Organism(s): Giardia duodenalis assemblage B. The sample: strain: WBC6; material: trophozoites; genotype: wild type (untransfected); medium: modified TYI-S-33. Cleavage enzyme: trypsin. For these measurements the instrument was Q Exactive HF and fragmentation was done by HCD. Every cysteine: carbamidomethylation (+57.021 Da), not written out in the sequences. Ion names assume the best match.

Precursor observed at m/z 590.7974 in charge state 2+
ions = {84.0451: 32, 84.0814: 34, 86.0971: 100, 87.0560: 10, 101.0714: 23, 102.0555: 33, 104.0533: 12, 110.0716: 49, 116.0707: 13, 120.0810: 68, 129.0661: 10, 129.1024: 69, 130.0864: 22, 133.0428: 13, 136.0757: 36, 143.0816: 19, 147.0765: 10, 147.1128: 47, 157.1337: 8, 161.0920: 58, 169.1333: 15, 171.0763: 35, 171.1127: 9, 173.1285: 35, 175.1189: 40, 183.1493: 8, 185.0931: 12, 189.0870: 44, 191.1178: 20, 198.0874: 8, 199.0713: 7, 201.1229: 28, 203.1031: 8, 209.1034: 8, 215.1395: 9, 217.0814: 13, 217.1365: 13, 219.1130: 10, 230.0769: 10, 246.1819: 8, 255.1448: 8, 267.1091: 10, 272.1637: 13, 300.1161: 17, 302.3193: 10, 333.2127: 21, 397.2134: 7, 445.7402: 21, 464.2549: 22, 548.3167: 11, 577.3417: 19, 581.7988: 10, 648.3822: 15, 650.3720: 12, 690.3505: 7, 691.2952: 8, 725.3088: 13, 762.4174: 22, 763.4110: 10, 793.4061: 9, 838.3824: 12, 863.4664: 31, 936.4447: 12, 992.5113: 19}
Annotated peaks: 84.0451 (Imm-E-H2O), 84.0814 (Imm-K-NH3), 86.0971 (Imm-L/I), 87.0560 (Imm-N), 102.0555 (Imm-E), 104.0533 (Imm-M), 129.1024 (y1-H2O), 130.0864 (y1-NH3), 147.1128 (y1), 161.0920 (a2), 171.0763 (b2-H2O), 189.0870 (b2), 246.1819 (y2), 300.1161 (b3-H2O), 333.2127 (y3), 464.2549 (y4), 577.3417 (y5), 581.7988 (parent-H2O^2), 648.3822 (y6), 762.4174 (y7), 863.4664 (y8), 992.5113 (y9)
Suggested sequence: TSETNALMSVK
Estimated confidence: very strong
Next best: none in contention
Chemical formula: C48H85N13O19S
Calculated monoisotopic mass: 1179.5805 Da
Share of listed intensity explained: 50%
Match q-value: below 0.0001
Species: Giardia duodenalis
Order not shown by the fragments: T1-S2